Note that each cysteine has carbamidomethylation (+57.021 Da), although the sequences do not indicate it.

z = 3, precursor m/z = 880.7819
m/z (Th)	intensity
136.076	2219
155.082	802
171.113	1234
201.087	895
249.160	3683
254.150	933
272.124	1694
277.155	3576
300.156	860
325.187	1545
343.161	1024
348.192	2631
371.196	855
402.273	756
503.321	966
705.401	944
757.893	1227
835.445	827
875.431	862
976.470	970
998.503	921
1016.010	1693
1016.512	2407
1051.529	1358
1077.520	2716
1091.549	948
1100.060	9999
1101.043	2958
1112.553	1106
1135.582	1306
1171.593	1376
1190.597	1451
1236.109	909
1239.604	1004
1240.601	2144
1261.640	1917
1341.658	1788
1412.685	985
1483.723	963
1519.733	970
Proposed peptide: VAEAAPAGGAVARPGEEEITIEEFAR - high
Modifications: none | Mass error: +1.8 ppm | Share of listed intensity explained: 36% | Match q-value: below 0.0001 | Precursor neutral mass: 2639.324 Da
Labelled peaks:
  1519.733 y_13+
  1016.010 y_19++
  1051.529 y_20++
  1100.060 y_21++
  1135.582 y_22++
  171.113 b_2+
  300.156 b_3+
  371.196 b_4+
  1091.549 y_21-NH3++
  272.124 internal AEA
  343.161 internal AEAA
  1016.512 y_19++ iso1

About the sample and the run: The material is from Moorella thermoacetica ATCC 39073. Recorded for this sample: strain: ATCC 39073. Proteolytic enzyme: trypsin. Instrument: Orbitrap Fusion Lumos, HCD.